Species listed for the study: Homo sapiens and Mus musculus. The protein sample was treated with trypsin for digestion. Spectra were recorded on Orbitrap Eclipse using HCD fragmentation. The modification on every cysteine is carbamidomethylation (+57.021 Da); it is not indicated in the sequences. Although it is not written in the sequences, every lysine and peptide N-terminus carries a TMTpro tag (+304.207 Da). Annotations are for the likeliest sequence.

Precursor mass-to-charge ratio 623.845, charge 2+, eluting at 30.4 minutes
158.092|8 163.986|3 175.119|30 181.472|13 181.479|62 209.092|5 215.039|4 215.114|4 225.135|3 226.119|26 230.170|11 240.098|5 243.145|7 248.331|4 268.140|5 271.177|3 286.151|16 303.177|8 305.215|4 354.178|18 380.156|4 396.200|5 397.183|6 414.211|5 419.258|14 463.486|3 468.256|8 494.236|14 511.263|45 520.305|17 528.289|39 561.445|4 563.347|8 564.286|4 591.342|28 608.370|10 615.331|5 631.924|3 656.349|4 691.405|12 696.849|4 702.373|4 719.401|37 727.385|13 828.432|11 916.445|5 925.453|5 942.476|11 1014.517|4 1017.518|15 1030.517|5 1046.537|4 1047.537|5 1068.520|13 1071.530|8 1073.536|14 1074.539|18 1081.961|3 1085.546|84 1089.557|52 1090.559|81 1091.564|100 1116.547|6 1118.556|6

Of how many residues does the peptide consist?
The peptide is 8 residues long.

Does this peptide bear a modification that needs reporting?
No.

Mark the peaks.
[(175.12, "y1"), (303.18, "y2"), (528.29, "y4"), (656.35, "y5"), (727.39, "y6"), (828.43, "y7"), (419.26, "b1"), (520.31, "b2"), (591.34, "b3"), (719.40, "b4"), (158.09, "y1-17"), (286.15, "y2-17"), (414.21, "y3-17"), (511.26, "y4-17"), (702.37, "b4-17"), (563.35, "a3"), (691.41, "a4"), (615.33, "precursor-17^2+"), (354.18, "int QPQ"), (305.22, "tag ion")]

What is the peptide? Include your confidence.
NTAQPQQR 0.99